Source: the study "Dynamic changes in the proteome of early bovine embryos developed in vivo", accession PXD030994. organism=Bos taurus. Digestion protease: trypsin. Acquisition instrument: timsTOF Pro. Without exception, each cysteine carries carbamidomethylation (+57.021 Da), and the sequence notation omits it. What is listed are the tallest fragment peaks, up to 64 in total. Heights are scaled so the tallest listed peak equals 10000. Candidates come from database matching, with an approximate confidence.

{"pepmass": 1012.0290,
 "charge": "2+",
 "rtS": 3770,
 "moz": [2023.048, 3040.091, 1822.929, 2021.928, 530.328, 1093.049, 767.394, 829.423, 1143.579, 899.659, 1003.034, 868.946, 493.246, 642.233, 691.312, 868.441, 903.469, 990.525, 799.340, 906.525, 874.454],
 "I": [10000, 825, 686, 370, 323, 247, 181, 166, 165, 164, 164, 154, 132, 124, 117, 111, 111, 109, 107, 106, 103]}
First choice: TVGPHQFLGDQEAIQAAIK
Probability: 60%
Explained peaks: 530.328 y(5), 767.394 b(7), 874.454 y(16)-H2O 2+, 903.469 y(17)-NH3 2+, 1003.034 p-H2O 2+, 1143.579 y(11), 1822.929 y(17), 2023.048 p